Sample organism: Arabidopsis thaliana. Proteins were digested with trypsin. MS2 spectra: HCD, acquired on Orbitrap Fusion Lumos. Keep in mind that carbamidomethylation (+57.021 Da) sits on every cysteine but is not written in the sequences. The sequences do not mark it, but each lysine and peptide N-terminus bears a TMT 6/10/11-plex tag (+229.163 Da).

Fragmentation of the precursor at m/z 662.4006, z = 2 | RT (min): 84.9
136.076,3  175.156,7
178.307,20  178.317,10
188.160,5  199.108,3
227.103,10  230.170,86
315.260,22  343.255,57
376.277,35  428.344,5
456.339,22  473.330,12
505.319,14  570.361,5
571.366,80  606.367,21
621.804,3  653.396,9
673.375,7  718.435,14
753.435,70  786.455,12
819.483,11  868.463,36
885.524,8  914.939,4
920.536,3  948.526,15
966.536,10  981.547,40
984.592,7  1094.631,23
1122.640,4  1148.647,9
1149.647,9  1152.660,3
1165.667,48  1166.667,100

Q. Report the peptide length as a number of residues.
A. The peptide has 7 residues.

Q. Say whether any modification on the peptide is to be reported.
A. No.

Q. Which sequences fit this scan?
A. {"LLDFTEK": 0.99}

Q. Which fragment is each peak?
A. {"intact tag": 230.170, "a1": 315.260, "b1": 343.255, "y1": 376.277, "a2": 428.344, "b2": 456.339, "y2": 505.319, "b3": 571.366, "y3": 606.367, "prec-H2O 2+": 653.396, "b4": 718.435, "y4": 753.435, "b5": 819.483, "y5": 868.463, "a6": 920.536, "b6": 948.526, "y6": 981.547}